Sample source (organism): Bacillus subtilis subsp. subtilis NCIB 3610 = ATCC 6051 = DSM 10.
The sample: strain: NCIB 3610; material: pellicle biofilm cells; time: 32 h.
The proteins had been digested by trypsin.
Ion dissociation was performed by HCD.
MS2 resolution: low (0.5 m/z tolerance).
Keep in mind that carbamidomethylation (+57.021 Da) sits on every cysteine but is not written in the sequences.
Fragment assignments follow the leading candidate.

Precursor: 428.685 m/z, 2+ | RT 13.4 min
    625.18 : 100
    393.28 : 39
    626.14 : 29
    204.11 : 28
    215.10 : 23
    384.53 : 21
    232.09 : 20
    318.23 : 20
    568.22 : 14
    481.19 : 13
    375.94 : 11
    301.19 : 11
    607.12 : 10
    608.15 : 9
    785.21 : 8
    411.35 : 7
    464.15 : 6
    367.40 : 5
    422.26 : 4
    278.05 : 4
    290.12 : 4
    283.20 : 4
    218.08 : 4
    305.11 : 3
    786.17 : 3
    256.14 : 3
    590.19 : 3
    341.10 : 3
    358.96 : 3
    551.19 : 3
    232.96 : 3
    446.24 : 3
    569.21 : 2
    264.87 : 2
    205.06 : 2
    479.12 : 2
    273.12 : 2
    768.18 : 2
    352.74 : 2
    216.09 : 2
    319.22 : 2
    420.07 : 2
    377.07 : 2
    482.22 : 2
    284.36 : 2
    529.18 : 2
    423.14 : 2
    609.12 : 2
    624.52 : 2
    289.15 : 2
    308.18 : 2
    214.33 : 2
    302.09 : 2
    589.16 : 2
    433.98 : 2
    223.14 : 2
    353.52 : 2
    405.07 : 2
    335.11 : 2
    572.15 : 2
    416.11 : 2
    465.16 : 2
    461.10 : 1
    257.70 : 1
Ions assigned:
ion	m/z
y3 +NGK	318.23
y4 +Y	481.19
y5 +S	568.22
y6 +G	625.18
y7 +C	785.21
y7^2	393.28
b2 +AC	232.09
b4 +GS	375.94
y3-NH3	301.19
y4-NH3	464.15
y5-NH3	551.19
y6-H2O	607.12
y7-NH3	768.18
y2 or a2	204.11
b4 isotope	377.07
y4-NH3 isotope	465.16
y4 isotope	482.22
y5 isotope	569.21
y6 isotope	626.14
y7 isotope	786.17
Best match: ACGSYNGK
Confidence: near certain
Elemental formula: C34H53N11O13S | Calculated mass: 855.3545 Da | Share of listed intensity explained: 67% | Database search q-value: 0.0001 | Protein: Large ribosomal subunit protein bL32 (rpmF, O34687) | Precursor neutral mass: 855.355 Da | Stretches of unproven order: N6-K8